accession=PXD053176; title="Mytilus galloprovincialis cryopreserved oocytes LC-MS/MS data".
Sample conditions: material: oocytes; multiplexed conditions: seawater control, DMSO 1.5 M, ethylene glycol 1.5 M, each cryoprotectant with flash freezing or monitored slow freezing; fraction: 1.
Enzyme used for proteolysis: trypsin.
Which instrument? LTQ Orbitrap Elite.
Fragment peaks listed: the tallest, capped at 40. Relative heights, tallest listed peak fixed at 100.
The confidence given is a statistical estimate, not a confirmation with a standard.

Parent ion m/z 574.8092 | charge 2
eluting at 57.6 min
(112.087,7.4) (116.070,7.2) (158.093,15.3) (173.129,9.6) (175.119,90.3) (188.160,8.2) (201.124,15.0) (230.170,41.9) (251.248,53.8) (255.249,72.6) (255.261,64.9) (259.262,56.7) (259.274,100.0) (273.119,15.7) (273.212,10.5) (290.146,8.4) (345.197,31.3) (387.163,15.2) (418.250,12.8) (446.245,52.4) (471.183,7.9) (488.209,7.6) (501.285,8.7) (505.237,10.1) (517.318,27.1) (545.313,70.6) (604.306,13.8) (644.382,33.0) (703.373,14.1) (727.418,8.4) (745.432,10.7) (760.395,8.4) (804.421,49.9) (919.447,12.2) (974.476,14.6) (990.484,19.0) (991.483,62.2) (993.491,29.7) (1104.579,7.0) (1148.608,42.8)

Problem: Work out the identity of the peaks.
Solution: y1 +R = 175.119, y2 +D = 290.146, y4 +TN = 505.237, y5 +V = 604.306, y6 +V = 703.373, y7 +T = 804.421, b1 +[TMT6plex]-D = 345.197, b2 +T = 446.245, b3 +V = 545.313, b4 +V = 644.382, b5 +T = 745.432, y1-NH3 = 158.093, y2-NH3 = 273.119, y3-NH3 = 387.163, y4-NH3 = 488.209, b5-H2O = 727.418, a2 = 418.250, a3 = 517.318, precursor = 1148.608, internal TV-CO = 173.129, internal TV = 201.124, imm R-NH3 = 112.087, whole tag = 230.170

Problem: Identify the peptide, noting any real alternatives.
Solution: [TMT6plex]-DTVVTNDR
Conf.: 0.99

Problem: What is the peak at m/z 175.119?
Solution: Ion: y1. m/z: 175.119. Corresponds to the last residue (R), charge 1+.

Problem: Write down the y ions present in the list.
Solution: y1, y2, y4, y5, y6 and y7.

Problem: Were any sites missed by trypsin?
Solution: No missed sites.

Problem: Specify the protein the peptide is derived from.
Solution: alpha-L-fucosidase (MGAL_10B090595, A0A8B6FU21), residues 134 to 141; number of other genes with the same peptide: 13.